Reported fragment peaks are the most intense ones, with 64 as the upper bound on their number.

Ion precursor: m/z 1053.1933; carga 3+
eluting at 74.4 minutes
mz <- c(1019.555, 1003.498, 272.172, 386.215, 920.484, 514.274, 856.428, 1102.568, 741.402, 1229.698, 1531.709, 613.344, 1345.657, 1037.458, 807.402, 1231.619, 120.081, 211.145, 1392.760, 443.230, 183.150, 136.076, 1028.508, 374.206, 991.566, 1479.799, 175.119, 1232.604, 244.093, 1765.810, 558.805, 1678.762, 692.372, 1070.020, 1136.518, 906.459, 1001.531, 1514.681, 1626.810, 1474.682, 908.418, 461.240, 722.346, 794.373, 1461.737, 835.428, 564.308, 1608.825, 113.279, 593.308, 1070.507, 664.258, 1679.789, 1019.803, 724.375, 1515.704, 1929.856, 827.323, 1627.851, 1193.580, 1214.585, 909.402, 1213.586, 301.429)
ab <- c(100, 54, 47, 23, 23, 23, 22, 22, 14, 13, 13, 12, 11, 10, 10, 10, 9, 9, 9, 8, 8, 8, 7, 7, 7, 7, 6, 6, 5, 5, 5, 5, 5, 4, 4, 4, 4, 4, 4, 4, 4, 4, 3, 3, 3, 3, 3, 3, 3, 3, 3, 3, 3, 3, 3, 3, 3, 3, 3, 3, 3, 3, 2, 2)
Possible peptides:
#1 LAIEHGADLVPIYSFGENEVFDQVQNPR [secure]
Chemical formula: C142H213N37O45; Explained intensity: 85%; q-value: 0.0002; Protein: Acyltransferase (mogat2, F1R0E7); Protein positions: 246-273
Labelled peaks:
1019.555 b10+
1003.498 y8+
272.172 y2+
386.215 y3+
920.484 b9+
514.274 y4+
856.428 y7+
1102.568 y9+
741.402 y6+
1229.698 b12+
1531.709 y13+
613.344 y5+
1345.657 y11+
807.402 b8+
1231.619 y10+
120.081 Imm-F
211.145 int. PI
1392.760 b13+
183.150 int. PI-CO
136.076 Imm-Y
1028.508 b19++
374.206 int. PIY
991.566 a10+
1479.799 b14+
175.119 y1+
244.093 int. EN
1765.810 y15+
558.805 b11++
692.372 b7+
1070.020 y18++
1001.531 b10-H2O+
1514.681 y13-NH3+
1474.682 y12+
461.240 int. PIYS
564.308 b5+
1608.825 b15-H2O+
724.375 y6-NH3+
1214.585 y10-NH3+
1213.586 y10-H2O+

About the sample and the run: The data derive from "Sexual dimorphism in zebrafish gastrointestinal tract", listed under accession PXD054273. Organism of origin: Danio rerio. The sample: material: gastrointestinal tract. For digestion, trypsin was used. Spectra were recorded on Q Exactive HF using HCD fragmentation.